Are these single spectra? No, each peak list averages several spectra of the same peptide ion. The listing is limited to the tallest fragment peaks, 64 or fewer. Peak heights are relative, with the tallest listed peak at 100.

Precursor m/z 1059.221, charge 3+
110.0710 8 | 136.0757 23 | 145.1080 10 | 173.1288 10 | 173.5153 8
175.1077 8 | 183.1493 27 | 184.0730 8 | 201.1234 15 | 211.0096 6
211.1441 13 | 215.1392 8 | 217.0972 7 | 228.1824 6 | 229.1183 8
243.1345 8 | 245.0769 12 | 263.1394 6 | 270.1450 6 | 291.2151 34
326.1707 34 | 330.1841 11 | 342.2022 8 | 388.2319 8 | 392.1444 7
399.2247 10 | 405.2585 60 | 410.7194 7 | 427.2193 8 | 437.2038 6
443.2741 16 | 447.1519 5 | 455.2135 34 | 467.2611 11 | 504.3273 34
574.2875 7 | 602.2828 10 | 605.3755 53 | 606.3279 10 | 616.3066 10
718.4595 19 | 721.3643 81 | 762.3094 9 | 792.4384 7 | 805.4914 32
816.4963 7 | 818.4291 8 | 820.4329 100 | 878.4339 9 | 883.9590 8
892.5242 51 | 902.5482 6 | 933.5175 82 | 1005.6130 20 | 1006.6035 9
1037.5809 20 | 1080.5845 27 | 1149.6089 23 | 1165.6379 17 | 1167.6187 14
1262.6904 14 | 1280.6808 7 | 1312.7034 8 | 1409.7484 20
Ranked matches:
  (+144.10)-ALNYDVLFSLEPIDEFC(+57.02)LSSLTVNK(+144.10)	confident, 99%
Modified residues: an iTRAQ 4-plex tag on the N-terminus, carbamidomethylation on C17 and an iTRAQ 4-plex tag on K25 | Elemental formula: C139[13C]6H227N31[15N]2O44S | Calculated mass: 3174.6402 Da | Bonds covered: 17 of 24 | Order not fixed by the main ion series: A1-N3, Y4-D5, L10-E11, P12-E15
Assignments: 820.43 (b6), 933.52 (b7), 721.36 (b5), 405.26 (y2), 605.38 (y4), 892.52 (y7), 455.21 (internal EPID), 291.22 (y1), 504.33 (y3), 326.17 (internal PID), 805.49 (y6), 183.15 (internal PI-CO), 1080.58 (b8), 136.08 (imm. Y), 1149.61 (b9-H2O), 1005.61 (y8), 1409.75 (b11), 718.46 (y5), 1165.64 (y9), 443.27 (b3), 201.12 (internal SL), 1262.69 (b10-H2O), 1167.62 (b9), 211.14 (internal PI), 245.08 (internal DE), 602.28 (internal PIDEF), 145.11 (tag ion), 173.13 (internal SL-CO), 762.31 (internal PIDEFC(+57.02)), 1006.60 (y8 M+1), 1312.70 (y10), 388.23 (y2-NH3), 215.14 (internal LT), 883.96 (y14 2+), 243.13 (internal LE), 229.12 (internal ID), 427.22 (internal SLEP), 792.44 (a6), 392.14 (internal DEF)

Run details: Species sampled: Plasmodium falciparum. Fragmentation | HCD.